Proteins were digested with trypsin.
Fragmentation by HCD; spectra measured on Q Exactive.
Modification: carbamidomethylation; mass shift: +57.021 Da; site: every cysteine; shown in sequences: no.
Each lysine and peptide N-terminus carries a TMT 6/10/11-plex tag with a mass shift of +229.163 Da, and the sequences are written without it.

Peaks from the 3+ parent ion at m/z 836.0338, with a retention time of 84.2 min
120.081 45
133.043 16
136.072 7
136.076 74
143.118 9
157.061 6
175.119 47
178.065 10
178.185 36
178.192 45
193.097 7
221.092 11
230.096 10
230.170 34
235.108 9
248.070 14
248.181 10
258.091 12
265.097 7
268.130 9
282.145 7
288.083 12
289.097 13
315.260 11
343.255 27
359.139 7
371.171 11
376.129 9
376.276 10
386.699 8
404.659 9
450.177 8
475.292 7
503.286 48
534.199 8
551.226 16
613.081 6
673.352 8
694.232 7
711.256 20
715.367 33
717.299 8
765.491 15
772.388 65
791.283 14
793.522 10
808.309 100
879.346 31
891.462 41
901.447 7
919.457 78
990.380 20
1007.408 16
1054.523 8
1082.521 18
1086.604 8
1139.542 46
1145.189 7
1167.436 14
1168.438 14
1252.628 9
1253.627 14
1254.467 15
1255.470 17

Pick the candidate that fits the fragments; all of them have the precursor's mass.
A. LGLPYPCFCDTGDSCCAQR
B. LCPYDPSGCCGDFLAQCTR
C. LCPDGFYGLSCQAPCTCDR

Option C. Count the b and y ions that match: 2 for A, 3 for B and 18 for C.

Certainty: 99%
Interpreted peaks: immonium F 120.081 | immonium C(cam) 133.043 | immonium Y 136.076 | y1 175.119 | int YG-CO 193.097 | int YG 221.092 | int CP-CO 230.096 | tag ion 230.170 | int SC 248.070 | int CP 258.091 | int CQ 289.097 | a1 315.260 | b1 343.255 | int PCT 359.139 | int SCQ 376.129 | y6^2+ 404.659 | y3 450.177 | a2 475.292 | b2 503.286 | y4-NH3 534.199 | y4 551.226 | y5-NH3 694.232 | y5 711.256 | b4 715.367 | b5 772.388 | y6-NH3 791.283 | y6 808.309 | y7 879.346 | a6 891.462 | b6-H2O 901.447 | b6 919.457 | y8-NH3 990.380 | y8 1007.408 | a7 1054.523 | b7 1082.521 | b8 1139.542 | y9 1167.436 | y9 iso1 1168.438 | b9 1252.628 | b9 iso1 1253.627 | y10 1254.467 | y10 iso1 1255.470